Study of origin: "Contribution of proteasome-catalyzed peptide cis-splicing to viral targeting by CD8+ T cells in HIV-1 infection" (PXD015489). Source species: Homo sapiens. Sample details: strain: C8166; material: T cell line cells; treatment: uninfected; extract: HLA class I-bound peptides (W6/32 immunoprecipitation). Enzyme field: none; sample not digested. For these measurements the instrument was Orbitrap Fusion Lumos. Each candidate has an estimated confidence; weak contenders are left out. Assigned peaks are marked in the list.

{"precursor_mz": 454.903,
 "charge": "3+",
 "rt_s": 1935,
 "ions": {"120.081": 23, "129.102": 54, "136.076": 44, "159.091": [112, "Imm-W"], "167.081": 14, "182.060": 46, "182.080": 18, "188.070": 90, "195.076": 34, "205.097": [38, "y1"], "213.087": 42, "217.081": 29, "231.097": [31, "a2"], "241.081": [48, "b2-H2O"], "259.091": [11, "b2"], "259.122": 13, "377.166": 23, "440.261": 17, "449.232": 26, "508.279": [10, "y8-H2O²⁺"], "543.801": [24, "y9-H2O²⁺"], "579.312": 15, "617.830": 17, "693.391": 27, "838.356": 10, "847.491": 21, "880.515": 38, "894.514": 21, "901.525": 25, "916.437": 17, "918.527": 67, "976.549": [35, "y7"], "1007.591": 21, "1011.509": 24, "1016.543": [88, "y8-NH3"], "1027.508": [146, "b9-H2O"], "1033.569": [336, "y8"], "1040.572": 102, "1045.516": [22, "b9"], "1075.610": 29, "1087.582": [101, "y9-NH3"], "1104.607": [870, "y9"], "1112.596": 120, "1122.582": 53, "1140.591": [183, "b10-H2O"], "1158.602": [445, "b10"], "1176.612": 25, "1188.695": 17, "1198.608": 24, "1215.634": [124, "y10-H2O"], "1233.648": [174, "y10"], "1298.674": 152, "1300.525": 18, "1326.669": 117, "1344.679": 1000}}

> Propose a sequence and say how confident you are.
{"EEAGSRMRKLW": 0.99}

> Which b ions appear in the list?
b2, b9 and b10.